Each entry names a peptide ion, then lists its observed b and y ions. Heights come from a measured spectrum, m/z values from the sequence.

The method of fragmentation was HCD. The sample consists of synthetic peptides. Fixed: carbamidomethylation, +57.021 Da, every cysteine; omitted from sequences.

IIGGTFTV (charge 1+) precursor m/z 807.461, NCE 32
118.086  5 [y1]
219.134  100 [y2]
227.175  90 [b2]
284.197  21 [b3]
341.218  28 [b4]
366.202  38 [y3]
442.266  44 [b5]
467.250  8 [y4]
524.271  5 [y5]
581.293  19 [y6]
589.334  28 [b6]
694.377  23 [y7]

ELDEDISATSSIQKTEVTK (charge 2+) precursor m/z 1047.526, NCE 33
147.113  13 [y1]
243.134  13 [b2]
248.160  39 [y2]
347.229  30 [y3]
358.161  22 [b3]
476.271  9 [y4]
487.203  9 [b4]
577.319  22 [y5]
602.230  57 [b5]
690.372  9 [y13++]
705.414  26 [y6]
715.314  17 [b6]
746.914  17 [y14++]
804.428  9 [y15++]
833.473  22 [y7]
868.949  17 [y16++]
926.463  13 [y17++]
946.557  17 [y8]
1033.589  22 [y9]
1120.621  48 [y10]
1221.668  57 [y11]
1292.706  39 [y12]
1379.738  100 [y13]
1492.822  9 [y14]
1607.849  9 [y15]

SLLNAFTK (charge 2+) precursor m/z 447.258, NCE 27
147.113  3 [y1]
201.123  35 [b2]
248.160  7 [y2]
314.207  2 [b3]
347.200  3 [y6++]
395.229  6 [y3]
403.742  2 [y7++]
466.266  9 [y4]
580.309  32 [y5]
693.393  100 [y6]
806.477  2 [y7]